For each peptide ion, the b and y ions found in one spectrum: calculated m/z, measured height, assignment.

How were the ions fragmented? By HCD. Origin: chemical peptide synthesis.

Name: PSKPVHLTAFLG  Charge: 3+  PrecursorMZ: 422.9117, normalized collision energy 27
	{157.097, 4} b3^2+
	{185.092, 7} b2
	{189.123, 20} y2
	{313.187, 4} b3
	{323.687, 2} b6^2+
	{380.229, 7} b7^2+
	{430.753, 15} b8^2+
	{466.272, 100} b9^2+
	{539.806, 90} b10^2+
	{596.348, 5} b11^2+
	{646.367, 4} b6
	{759.451, 2} b7
	{931.536, 7} b9
	{1078.604, 3} b10

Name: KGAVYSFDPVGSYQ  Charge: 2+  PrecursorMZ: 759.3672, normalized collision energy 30
	{147.076, 100} y1
	{186.124, 1} b2
	{257.161, 2} b3
	{310.140, 73} y2
	{356.229, 14} b4
	{397.172, 4} y3
	{434.714, 4} b8^2+
	{454.193, 13} y4
	{483.240, 27} b9^2+
	{519.293, 15} b5
	{532.774, 4} b10^2+
	{553.262, 2} y5
	{561.285, 7} b11^2+
	{604.801, 3} b12^2+
	{606.325, 5} b6
	{650.314, 20} y6
	{753.393, 12} b7
	{765.341, 3} y7
	{868.420, 63} b8
	{965.473, 7} b9
	{1064.541, 36} b10
	{1121.563, 13} b11
	{1208.595, 27} b12
	{1371.658, 11} b13

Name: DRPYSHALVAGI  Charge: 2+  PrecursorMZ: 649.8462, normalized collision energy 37
	{132.102, 3} y1
	{189.123, 5} y2
	{260.160, 2} y3
	{272.135, 2} b2
	{359.229, 1} y4
	{378.675, 81} b6^2+
	{414.193, 100} b7^2+
	{470.735, 30} b8^2+
	{520.270, 5} b9^2+
	{532.251, 1} b4
	{555.788, 1} b10^2+
	{584.299, 1} b11^2+
	{619.283, 8} b5
	{756.342, 5} b6
	{827.379, 7} b7
	{940.464, 3} b8
	{1027.557, 1} y10
	{1039.532, 1} b9
	{1110.569, 1} b10
	{1167.591, 1} b11

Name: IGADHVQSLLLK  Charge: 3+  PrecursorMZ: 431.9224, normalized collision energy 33
	{147.113, 100} y1
	{171.113, 18} b2
	{187.144, 2} y3^2+
	{242.150, 2} b3
	{247.622, 3} b5^2+
	{260.197, 73} y2
	{357.177, 1} b4
	{373.281, 22} y3
	{404.701, 6} b8^2+
	{461.243, 3} b9^2+
	{469.295, 34} y8^2+
	{486.365, 7} y4
	{494.236, 6} b5
	{526.809, 24} y9^2+
	{562.327, 13} y10^2+
	{573.397, 14} y5
	{590.838, 94} y11^2+
	{701.456, 25} y6
	{721.363, 3} b7
	{800.524, 32} y7
	{808.395, 53} b8
	{921.479, 58} b9
	{937.583, 4} y8
	{1034.563, 11} b10
	{1052.610, 5} y9

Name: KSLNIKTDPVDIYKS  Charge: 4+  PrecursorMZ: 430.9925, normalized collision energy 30
	{106.050, 8} y1
	{199.108, 3} y3^2+
	{216.134, 4} b2
	{234.145, 25} y2
	{255.650, 3} y4^2+
	{313.163, 2} y5^2+
	{329.218, 2} b3
	{393.248, 3} b7^2+
	{397.208, 29} y3
	{443.261, 4} b4
	{450.761, 100} b8^2+
	{499.287, 61} b9^2+
	{502.612, 4} y13^3+
	{510.292, 11} y4
	{548.822, 4} b10^2+
	{556.345, 16} b5
	{606.335, 10} b11^2+
	{625.319, 46} y5
	{684.440, 3} b6
	{753.414, 2} y13^2+
	{785.488, 3} b7
	{900.515, 5} b8

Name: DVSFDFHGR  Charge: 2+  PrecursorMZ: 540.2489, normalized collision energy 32
	{175.119, 6} y1
	{215.103, 40} b2
	{232.140, 18} y2
	{258.638, 5} y4^2+
	{302.135, 13} b3
	{316.151, 8} y5^2+
	{369.199, 21} y3
	{389.685, 17} y6^2+
	{433.201, 45} y7^2+
	{449.203, 1} b4
	{482.735, 4} y8^2+
	{516.268, 50} y4
	{564.230, 1} b5
	{631.295, 58} y5
	{711.298, 1} b6
	{778.363, 32} y6
	{848.357, 7} b7
	{865.395, 100} y7
	{905.379, 1} b8
	{964.464, 1} y8